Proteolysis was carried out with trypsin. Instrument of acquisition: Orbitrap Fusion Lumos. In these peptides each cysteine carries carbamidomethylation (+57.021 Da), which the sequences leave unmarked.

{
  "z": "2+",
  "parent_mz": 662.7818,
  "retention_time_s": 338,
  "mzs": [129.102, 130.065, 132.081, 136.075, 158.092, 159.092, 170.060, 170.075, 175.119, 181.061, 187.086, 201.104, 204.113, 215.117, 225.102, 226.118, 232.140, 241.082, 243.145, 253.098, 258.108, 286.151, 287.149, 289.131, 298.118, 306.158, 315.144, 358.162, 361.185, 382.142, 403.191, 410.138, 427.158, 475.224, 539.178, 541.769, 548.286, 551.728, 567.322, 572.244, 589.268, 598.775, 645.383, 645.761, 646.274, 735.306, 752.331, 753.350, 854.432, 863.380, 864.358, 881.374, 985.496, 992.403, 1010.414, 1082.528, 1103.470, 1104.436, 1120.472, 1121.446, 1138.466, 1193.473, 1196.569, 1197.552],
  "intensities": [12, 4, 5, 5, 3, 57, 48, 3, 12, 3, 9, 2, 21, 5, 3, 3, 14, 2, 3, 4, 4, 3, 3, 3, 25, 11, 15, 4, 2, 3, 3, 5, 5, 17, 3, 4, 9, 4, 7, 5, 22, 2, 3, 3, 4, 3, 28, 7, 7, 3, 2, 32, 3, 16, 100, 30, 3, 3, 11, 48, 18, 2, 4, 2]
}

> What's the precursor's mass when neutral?
Applying (m/z − 1.00728) × 2 yields 1323.549 Da.

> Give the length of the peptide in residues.
11 amino acid residues.

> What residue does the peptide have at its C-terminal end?
That is arginine (R).

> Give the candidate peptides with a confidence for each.
WQEEYNGGEGR, 99%

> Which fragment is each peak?
136.075 = immonium Y, 158.092 = y1-NH3, 159.092 = immonium W, 175.119 = y1, 215.117 = y2-NH3, 232.140 = y2, 258.108 = QE internal, 287.149 = a2, 298.118 = b2-NH3, 315.144 = b2, 361.185 = y3, 427.158 = b3-NH3, 475.224 = y5, 572.244 = y6-NH3, 589.268 = y6, 735.306 = y7-NH3, 752.331 = y7, 881.374 = y8, 992.403 = y9-H2O, 1010.414 = y9, 1120.472 = y10-H2O, 1121.446 = y10-NH3, 1138.466 = y10

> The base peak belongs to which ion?
At m/z 1010.414: y9, corresponding to the last 9 residues (EEYNGGEGR), charge 1+.